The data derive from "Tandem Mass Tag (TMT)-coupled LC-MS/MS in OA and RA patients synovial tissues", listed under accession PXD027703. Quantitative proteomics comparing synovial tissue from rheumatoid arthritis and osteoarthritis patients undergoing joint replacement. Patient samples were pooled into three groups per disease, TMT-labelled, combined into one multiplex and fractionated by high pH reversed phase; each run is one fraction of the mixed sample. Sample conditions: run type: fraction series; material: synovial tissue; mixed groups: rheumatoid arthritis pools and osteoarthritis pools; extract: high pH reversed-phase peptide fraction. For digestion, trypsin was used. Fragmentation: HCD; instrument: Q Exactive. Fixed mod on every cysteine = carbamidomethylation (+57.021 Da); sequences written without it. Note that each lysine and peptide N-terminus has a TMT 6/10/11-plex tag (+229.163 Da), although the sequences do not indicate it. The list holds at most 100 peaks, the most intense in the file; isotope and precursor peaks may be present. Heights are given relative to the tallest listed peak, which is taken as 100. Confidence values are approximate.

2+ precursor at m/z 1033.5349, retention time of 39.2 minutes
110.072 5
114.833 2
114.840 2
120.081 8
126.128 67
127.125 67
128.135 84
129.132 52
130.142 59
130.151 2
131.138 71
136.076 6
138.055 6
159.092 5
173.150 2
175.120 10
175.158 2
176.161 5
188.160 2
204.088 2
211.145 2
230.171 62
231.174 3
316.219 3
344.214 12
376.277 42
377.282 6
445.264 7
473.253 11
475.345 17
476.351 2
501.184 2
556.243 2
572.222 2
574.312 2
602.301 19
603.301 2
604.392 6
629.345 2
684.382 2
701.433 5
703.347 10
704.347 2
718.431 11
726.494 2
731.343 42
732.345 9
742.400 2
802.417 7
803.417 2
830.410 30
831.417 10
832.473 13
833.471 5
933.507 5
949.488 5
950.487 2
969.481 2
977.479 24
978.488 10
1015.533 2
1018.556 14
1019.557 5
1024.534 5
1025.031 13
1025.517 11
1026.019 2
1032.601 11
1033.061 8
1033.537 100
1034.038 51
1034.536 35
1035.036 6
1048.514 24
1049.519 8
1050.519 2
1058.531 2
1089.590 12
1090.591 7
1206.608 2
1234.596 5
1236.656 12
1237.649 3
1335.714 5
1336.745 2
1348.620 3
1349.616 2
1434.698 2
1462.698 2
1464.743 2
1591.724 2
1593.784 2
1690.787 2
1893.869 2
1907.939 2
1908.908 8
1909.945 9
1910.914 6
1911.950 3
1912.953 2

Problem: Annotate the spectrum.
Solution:
y1+	376.277
y2+	475.345
y3+	604.392
y4+	718.431
y5+	832.473
y6+	1018.556
y7+	1089.590
y8+	1236.656
y9+	1335.714
b1+	344.214
b2+	473.253
b3+	602.301
b4+	731.343
b5+	830.410
b6+	977.479
b7+	1048.514
b8+	1234.596
b10+	1462.698
b11+	1591.724
b12+	1690.787
a1+	316.219
a2+	445.264
a4+	703.347
a5+	802.417
a6+	949.488
a8+	1206.608
precursor-H2O++	1024.534
precursor-NH3++	1025.031
precursor++	1033.537
Imm-F	120.081
Imm-W	159.092
intact tag	230.171
reporter ion	126.128
reporter ion	127.125
reporter ion	128.135
reporter ion	129.132
reporter ion	130.142
reporter ion	131.138
intact tag isotope	231.174
y1+ isotope	377.282
y2+ isotope	476.351
b3+ isotope	603.301
a4+ isotope	704.347
b4+ isotope	732.345
a5+ isotope	803.417
b5+ isotope	831.417
y5+ isotope	833.471
a6+ isotope	950.487
b6+ isotope	978.488
y6+ isotope	1019.557
precursor++ isotope	1034.038
precursor++ 2nd isotope	1034.536
precursor++ 3rd isotope	1035.036
b7+ isotope	1049.519
b7+ 2nd isotope	1050.519
y7+ isotope	1090.591
y8+ isotope	1237.649

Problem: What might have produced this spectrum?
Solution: NEEEVFAWNNEVK
Estimated confidence: almost certain

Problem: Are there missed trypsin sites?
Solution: Missed cleavages: none.

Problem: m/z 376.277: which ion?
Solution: Assignment for m/z 376.277: y1+, i.e. the last residue (K), charge 1+.

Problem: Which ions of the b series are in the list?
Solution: b1, b2, b3, b4, b5, b6, b7, b8, b10, b11 and b12.